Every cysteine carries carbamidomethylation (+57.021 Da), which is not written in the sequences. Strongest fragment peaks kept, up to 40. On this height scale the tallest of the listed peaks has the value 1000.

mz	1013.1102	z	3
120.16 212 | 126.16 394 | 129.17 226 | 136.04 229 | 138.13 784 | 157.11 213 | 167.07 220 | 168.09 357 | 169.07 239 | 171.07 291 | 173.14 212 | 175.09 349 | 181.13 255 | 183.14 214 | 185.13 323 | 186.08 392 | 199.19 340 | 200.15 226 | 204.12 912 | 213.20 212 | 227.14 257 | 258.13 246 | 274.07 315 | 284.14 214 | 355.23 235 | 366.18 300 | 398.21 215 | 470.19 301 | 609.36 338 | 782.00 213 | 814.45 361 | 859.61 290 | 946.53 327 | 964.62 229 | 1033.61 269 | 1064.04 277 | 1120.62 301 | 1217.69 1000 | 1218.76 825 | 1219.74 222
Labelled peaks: nothing assigned
Suggested sequence: unidentified
Precursor neutral mass: 3036.309 Da

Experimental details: The sample analysed here came from Homo sapiens. Conditions of this sample: material: fresh frozen brain tissue; clinical group: normal brain. Instrument = Orbitrap Fusion Lumos. Fragment masses are of low resolution, good to about 0.5 m/z.